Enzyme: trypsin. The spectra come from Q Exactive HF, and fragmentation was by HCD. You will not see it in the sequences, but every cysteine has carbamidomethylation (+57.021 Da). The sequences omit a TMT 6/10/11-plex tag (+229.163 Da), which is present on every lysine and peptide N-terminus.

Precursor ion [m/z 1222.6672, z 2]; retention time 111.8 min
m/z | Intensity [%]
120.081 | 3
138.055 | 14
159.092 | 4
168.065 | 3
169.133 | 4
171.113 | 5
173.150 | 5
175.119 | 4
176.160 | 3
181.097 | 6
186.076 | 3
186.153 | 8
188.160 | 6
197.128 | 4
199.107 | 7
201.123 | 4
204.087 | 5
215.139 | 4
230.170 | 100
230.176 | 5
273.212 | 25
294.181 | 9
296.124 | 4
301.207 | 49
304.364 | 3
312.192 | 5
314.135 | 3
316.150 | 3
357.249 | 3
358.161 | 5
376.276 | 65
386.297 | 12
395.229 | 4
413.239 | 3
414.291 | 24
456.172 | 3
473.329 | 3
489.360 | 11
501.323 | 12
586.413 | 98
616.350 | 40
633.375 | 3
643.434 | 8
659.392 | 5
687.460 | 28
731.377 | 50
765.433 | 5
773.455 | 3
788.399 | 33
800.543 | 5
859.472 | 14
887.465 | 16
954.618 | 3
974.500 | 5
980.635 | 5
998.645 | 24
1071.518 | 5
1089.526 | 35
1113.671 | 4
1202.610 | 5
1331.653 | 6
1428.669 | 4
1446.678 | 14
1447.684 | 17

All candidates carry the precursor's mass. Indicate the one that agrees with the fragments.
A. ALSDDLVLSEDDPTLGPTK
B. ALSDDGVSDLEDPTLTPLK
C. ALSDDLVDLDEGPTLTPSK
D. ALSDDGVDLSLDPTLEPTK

Pick B, ALSDDGVSDLEDPTLTPLK.

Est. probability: 99%
Marked peaks:
y1	376.276
y2	489.360
y3	586.413
y4	687.460
y5	800.543
y7	998.645
y8	1113.671
b1	301.207
b2	414.291
b3	501.323
b4	616.350
b5	731.377
b6	788.399
b7	887.465
b8	974.500
b9	1089.526
b10	1202.610
b11	1331.653
b12	1446.678
y7-H2O	980.635
b9-H2O	1071.518
b12-H2O	1428.669
a1	273.212
a2	386.297
a3	473.329
a7	859.472
internal-PT-CO	171.113
internal-PT-H2O	181.097
internal-TL-H2O	197.128
internal-PT	199.107
internal-LS	201.123
internal-TL	215.139
internal-PTL-H2O	294.181
internal-DPT-H2O	296.124
internal-PTL	312.192
internal-DPT	314.135
internal-LSD	316.150
internal-DLE	358.161
internal-PTLT	413.239
cleaved tag	230.170
b12 isotope	1447.684